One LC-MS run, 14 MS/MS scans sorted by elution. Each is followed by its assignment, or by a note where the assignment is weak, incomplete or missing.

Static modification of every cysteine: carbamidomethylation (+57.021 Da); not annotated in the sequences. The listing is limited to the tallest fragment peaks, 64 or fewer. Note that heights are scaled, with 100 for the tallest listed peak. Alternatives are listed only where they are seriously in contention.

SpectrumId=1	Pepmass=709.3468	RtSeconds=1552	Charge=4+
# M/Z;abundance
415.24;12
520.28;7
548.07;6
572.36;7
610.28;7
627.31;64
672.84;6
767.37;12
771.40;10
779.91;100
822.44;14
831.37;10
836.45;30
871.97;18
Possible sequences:
1. KIERPAPHSQLDADLAGGM[Oxidation]GM[Oxidation]PDNGPK (prob. 60%)
Fragment annotation: 520.28 b14+++ | 627.31 y6 | 767.37 y8-CH4SO | 771.40 b14-NH3++ | 779.91 b14++ | 831.37 y8 | 836.45 b15++ | 871.97 b16++

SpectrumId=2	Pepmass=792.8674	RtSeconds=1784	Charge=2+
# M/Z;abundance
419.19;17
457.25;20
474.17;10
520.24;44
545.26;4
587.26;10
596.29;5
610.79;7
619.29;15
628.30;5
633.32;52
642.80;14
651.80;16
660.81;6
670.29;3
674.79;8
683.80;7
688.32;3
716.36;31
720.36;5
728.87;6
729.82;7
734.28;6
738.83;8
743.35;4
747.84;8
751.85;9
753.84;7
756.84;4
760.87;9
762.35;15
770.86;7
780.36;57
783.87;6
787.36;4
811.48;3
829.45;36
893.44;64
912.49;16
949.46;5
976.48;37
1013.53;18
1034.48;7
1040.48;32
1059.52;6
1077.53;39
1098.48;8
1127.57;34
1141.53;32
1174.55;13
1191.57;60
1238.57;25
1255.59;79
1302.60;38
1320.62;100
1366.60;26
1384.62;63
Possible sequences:
1. TVENTM[Oxidation]LM[Oxidation]LTEDR (prob. 99%)
Modifications: oxidation on M6 and oxidation on M8
Cleavages seen: 8 of 12
Fragment annotation: 419.19 y3 | 520.24 y4 | 545.26 b5 | 619.29 y10-H2O++ | 628.30 b6-CH4SO | 633.32 y5 | 683.80 y11-H2O++ | 716.36 y6-CH4SO | 760.87 prec-CH4SO++ | 762.35 y6-H2O | 780.36 y6 | 783.87 prec-H2O++ | 787.36 b7-H2O | 829.45 y7-CH4SO | 893.44 y7 | 976.48 y8-CH4SO | 1040.48 y8 | 1077.53 y9-CH4SO | 1141.53 y9 | 1191.57 y10-CH4SO | 1320.62 y11-CH4SO | 1366.60 y11-H2O | 1384.62 y11

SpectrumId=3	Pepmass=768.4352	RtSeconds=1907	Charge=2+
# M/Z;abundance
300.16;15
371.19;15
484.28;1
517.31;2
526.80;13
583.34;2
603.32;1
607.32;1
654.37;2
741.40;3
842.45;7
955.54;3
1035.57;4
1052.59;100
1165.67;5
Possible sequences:
1. ADLAIPITSHASLAR (prob. 99%)
Modifications: none
Cleavages seen: 7 of 14
Fragment annotation: 300.16 b3 | 371.19 b4 | 484.28 b5 | 526.80 y10++ | 583.34 y11++ | 654.37 y6 | 741.40 y7 | 842.45 y8 | 955.54 y9 | 1035.57 y10-NH3 | 1052.59 y10 | 1165.67 y11

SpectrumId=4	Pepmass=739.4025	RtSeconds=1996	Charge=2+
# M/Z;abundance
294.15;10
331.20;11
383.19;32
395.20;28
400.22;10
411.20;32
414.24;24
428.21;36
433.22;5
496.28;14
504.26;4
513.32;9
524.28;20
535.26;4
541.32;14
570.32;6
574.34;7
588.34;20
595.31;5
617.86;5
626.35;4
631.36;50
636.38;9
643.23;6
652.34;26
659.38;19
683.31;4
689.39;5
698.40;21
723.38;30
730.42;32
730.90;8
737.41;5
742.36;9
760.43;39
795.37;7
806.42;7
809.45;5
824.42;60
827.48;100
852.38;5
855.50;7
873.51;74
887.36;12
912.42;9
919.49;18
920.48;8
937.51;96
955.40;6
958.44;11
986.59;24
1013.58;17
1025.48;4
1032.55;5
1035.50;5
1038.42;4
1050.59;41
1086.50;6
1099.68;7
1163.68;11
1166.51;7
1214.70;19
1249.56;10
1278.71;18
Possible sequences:
1. QADLILTAGTVTM[Oxidation]K (prob. 99%)
Modifications: oxidation on M13
Cleavages seen: 10 of 13
Fragment annotation: 294.15 y2 | 395.20 y3 | 411.20 b4-NH3 | 595.31 y5 | 636.38 b6-H2O | 652.34 y6 | 659.38 y7-CH4SO | 723.38 y7 | 730.90 prec-NH3++ | 760.43 y8-CH4SO | 806.42 y8-H2O | 809.45 b8-NH3 | 824.42 y8 | 873.51 y9-CH4SO | 919.49 y9-H2O | 920.48 y9-NH3 | 937.51 y9 | 986.59 y10-CH4SO | 1050.59 y10 | 1099.68 y11-CH4SO | 1163.68 y11 | 1214.70 y12-CH4SO | 1278.71 y12

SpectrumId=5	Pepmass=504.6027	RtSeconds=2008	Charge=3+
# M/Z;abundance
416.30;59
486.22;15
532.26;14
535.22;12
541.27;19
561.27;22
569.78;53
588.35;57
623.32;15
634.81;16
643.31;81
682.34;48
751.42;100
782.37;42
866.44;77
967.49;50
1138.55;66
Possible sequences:
1. LLFGNTDYGDLRK (prob. 99%)
Modifications: none
Cleavages seen: 8 of 12
Fragment annotation: 416.30 y3 | 532.26 y9-H2O++ | 541.27 y9++ | 561.27 y10-NH3++ | 569.78 y10++ | 588.35 y5 | 634.81 y11-NH3++ | 643.31 y11++ | 751.42 y6 | 866.44 y7 | 967.49 y8 | 1138.55 y10

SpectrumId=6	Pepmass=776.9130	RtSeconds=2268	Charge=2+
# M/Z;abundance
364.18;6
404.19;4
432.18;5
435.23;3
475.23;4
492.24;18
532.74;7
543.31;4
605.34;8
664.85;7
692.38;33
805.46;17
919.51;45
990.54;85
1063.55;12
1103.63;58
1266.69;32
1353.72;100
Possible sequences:
1. AQSYLANLSLYPGR (prob. 99%)
Modifications: none
Cleavages seen: 8 of 13
Fragment annotation: 543.31 y10-H2O++ | 605.34 y5 | 692.38 y6 | 805.46 y7 | 919.51 y8 | 990.54 y9 | 1103.63 y10 | 1266.69 y11 | 1353.72 y12

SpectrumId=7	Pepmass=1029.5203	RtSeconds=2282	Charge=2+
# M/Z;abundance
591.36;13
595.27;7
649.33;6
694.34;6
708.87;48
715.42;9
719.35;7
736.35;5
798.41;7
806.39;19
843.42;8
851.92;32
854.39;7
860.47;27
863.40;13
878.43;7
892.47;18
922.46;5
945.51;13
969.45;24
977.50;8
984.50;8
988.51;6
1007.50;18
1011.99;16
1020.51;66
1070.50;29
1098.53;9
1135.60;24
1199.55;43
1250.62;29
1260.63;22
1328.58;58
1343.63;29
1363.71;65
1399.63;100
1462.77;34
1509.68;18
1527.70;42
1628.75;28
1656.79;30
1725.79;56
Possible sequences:
1. LLENGDRWETEIAENLR (prob. 90%)
Modifications: none
Cleavages seen: 7 of 16
Fragment annotation: 708.87 y11++ | 715.42 y6 | 798.41 b7 | 851.92 y14++ | 945.51 y8 | 984.50 b8 | 1020.51 prec-H2O++ | 1260.63 y10 | 1343.63 b11 | 1656.79 b14

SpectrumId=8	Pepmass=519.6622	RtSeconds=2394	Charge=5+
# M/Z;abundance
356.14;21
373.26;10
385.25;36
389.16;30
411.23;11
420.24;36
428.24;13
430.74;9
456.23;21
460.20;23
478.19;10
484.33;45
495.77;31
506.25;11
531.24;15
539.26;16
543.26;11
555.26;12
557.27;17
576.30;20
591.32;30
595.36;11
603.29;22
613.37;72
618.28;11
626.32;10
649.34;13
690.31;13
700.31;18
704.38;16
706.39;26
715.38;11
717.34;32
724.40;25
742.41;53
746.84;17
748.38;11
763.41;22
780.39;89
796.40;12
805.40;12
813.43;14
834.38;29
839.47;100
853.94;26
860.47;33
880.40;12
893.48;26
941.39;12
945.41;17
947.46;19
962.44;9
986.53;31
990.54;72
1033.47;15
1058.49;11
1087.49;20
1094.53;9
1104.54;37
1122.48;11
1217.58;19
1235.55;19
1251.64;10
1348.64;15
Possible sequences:
1. GLAGSGNPAYPGGPFFNPLGFGKDEK (prob. 90%)
Modifications: none
Cleavages seen: 9 of 25
Fragment annotation: 456.23 PGGPF internal | 495.77 y9++ | 539.26 b7-H2O | 543.26 PAYPGG internal | 557.27 b7 | 576.30 y5 | 603.29 PFFNP internal | 626.32 y11++ | 748.38 y13++ | 780.39 y7 | 796.40 y15-H2O++ | 805.40 y15++ | 853.94 y16++ | 893.48 y8 | 990.54 y9 | 1251.64 y11

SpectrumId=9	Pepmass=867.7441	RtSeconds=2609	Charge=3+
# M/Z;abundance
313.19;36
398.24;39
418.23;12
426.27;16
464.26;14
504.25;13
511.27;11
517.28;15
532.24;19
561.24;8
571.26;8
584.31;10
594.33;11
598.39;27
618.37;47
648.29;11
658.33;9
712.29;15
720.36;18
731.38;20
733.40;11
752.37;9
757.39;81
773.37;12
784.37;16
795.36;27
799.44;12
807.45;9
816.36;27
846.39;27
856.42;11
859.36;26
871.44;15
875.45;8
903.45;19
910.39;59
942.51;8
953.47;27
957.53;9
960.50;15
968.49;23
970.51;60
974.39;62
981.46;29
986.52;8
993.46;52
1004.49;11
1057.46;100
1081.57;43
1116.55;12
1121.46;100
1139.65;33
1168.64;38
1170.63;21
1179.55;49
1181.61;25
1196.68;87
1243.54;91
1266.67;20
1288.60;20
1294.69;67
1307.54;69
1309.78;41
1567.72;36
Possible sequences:
1. VNPKPDVGYPGGLWFDFM[Oxidation]M[Oxidation]WGR (prob. 90%)
Modifications: oxidation on M18 and oxidation on M19
Cleavages seen: 9 of 21
Fragment annotation: 418.23 y3 | 511.27 PGGLW internal | 561.24 y8++ | 648.29 y5-CH4SO | 712.29 y5 | 733.40 b7-NH3 | 784.37 y13-CH4SO++ | 795.36 y6-CH4SO | 807.45 b8 | 816.36 y13++ | 859.36 y6 | 910.39 y7-CH4SO | 942.51 a9 | 953.47 b9-NH3 | 970.51 b9 | 974.39 y7 | 1057.46 y8-CH4SO | 1121.46 y8 | 1181.61 b12 | 1243.54 y9-CH4SO | 1294.69 b13 | 1307.54 y9 | 1567.72 y13-CH4SO
Likely co-fragmented peptide: IAQIIGPVLDVAFPPGK [z=2] - 398.24 y4 | 426.27 b4 | 1139.65 y11 | 1196.68 y12

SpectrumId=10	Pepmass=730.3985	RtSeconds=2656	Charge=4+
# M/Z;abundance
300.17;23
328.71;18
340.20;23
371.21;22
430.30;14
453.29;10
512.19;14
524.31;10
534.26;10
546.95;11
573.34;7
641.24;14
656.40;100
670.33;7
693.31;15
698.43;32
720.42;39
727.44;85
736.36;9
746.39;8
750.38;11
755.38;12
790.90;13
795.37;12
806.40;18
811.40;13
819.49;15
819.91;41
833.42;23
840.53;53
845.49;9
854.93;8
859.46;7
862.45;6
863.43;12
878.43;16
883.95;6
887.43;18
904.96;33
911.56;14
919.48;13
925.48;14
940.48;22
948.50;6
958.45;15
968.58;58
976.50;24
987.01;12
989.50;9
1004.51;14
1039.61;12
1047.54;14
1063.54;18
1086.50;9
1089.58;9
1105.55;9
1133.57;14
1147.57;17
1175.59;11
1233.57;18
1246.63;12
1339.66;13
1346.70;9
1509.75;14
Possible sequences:
1. WLAYGEIINGRFAM[Oxidation]LGAAGAIAPEILGK (prob. 99%)
Modifications: oxidation on M14
Cleavages seen: 14 of 27
Fragment annotation: 300.17 b2 | 371.21 b3 | 430.30 y4 | 534.26 b4 | 656.40 y6 | 727.44 y7 | 746.39 b13++ | 811.40 b14-NH3++ | 819.91 b14++ | 833.42 b7 | 840.53 y8 | 904.96 b16++ | 911.56 y9 | 940.48 b17++ | 968.58 y10 | 1004.51 b19++ | 1039.61 y11

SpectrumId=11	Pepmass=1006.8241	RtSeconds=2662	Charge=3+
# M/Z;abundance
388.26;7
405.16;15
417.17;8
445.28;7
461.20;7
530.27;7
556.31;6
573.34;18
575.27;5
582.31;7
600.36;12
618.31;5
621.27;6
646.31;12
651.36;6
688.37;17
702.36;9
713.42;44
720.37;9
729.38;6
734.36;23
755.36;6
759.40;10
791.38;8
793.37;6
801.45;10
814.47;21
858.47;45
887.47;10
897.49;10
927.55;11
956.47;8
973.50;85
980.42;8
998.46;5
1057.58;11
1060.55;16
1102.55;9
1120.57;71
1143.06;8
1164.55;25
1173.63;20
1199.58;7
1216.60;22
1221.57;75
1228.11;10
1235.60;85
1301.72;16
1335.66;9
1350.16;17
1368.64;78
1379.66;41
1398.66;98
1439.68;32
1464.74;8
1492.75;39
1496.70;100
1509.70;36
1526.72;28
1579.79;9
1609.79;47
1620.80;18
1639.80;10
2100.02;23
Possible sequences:
1. GFDPFGLGKPAEYLQYDFDGLDQNLAK (prob. 99%)
Modifications: none
Cleavages seen: 19 of 26
Fragment annotation: 417.17 b4 | 445.28 y4 | 461.20 PAEY internal | 556.31 y5-NH3 | 573.34 y5 | 621.27 b6 | 688.37 y6 | 734.36 b7 | 791.38 b8 | 801.45 y7 | 858.47 y8 | 956.47 y9-NH3 | 973.50 y9 | 1102.55 y10-H2O | 1120.57 y10 | 1143.06 y20++ | 1216.60 b12 | 1228.11 y22++ | 1235.60 y11 | 1350.16 y24++ | 1379.66 b13 | 1398.66 y12 | 1492.75 b14 | 1509.70 y13-NH3 | 1526.72 y13 | 1620.80 b15 | 1639.80 y14 | 2100.02 y18

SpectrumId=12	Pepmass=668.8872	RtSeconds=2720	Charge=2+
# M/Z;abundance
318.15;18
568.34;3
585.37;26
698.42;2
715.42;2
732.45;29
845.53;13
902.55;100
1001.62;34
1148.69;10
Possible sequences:
1. ATVYGALIIYPR (prob. 55%)
2. ATYVGALIIYPR (prob. 5%)
Fragment annotation for the first candidate: 845.53 y7 | 902.55 b9

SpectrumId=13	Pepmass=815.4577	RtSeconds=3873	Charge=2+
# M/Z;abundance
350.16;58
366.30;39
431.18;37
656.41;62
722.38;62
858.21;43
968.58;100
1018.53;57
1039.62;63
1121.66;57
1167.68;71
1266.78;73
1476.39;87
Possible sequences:
1. FAMLGAAGAIAPEILGK (prob. 90%)
Modifications: none
Cleavages seen: 5 of 16
Fragment annotation: 350.16 b3 | 656.41 y6 | 968.58 y10 | 1039.62 y11 | 1167.68 y13

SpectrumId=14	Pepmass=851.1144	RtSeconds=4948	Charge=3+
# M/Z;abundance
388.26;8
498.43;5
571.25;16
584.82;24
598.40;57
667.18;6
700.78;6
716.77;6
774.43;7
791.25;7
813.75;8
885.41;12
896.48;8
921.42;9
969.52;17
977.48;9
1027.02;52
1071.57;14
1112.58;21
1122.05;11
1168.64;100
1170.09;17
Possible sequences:
1. ITNGLDFEDKLHPGGPFDPLGLAK (prob. 90%)
Modifications: none
Cleavages seen: 6 of 23
Fragment annotation: 388.26 y4 | 571.25 PGGPFD internal | 584.82 y12++ | 598.40 y6 | 969.52 y18++ | 977.48 b18++ | 1027.02 y19++ | 1071.57 y11 | 1168.64 y12

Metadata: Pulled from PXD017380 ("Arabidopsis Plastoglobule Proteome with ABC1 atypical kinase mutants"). Sample organism: Arabidopsis thaliana. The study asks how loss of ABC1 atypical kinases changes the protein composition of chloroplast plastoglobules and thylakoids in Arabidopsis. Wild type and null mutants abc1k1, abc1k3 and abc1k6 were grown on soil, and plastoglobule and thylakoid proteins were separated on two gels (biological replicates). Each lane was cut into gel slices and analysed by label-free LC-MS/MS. Sample conditions: strain: Col-0; time: 2.5 weeks growth; medium: soil, 16 hour photoperiod. Proteolysis was carried out with trypsin. Instrument | Q Exactive.